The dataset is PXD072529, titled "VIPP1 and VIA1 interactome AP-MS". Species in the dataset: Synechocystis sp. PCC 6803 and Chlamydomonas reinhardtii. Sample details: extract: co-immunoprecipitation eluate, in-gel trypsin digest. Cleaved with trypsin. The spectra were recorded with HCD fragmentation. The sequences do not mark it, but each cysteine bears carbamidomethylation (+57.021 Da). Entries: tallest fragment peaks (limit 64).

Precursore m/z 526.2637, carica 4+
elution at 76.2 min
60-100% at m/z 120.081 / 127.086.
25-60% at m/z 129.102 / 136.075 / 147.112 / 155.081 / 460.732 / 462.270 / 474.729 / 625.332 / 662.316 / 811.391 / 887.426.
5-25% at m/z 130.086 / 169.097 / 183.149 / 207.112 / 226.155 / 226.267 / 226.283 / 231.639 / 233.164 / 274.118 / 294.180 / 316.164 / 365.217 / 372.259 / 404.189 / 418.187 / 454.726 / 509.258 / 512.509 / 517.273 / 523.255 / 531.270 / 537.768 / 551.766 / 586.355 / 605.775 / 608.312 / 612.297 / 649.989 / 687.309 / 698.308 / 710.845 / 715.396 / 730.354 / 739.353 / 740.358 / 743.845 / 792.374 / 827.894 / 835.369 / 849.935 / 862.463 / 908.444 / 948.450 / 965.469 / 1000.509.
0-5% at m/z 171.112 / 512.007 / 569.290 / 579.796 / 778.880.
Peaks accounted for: {"127.086": "a2", "120.081": "immonium F", "887.426": "y7", "155.081": "b2", "462.270": "y4", "147.112": "y1", "136.075": "immonium Y", "625.332": "y5", "129.102": "y1-H2O", "740.358": "y6", "294.180": "y2", "130.086": "y1-NH3", "649.989": "y16^3+", "551.766": "b10^2+", "739.353": "b13^2+", "965.469": "b9", "1000.509": "y8", "169.097": "int(PA)", "730.354": "b13-H2O^2+", "612.297": "y15^3+", "231.639": "y4^2+", "608.312": "b11^2+", "365.217": "y3", "316.164": "int(PAF)", "512.007": "y17^4+", "569.290": "y9^2+"}
Possible identities:
1. GPLAEREPDHIFDYPAFK [near certain]
Modified residues: none; Theoretical neutral mass: 2101.0269 Da; Share of listed intensity explained: 56%; Bonds covered: 12 of 17; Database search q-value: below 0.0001; Protein match: Uncharacterized protein (CHLRE_09g388200v5, A8IZK3); Species: Chlamydomonas reinhardtii; Precursor neutral mass: 2101.026 Da; Order not shown by the fragments: A4-D9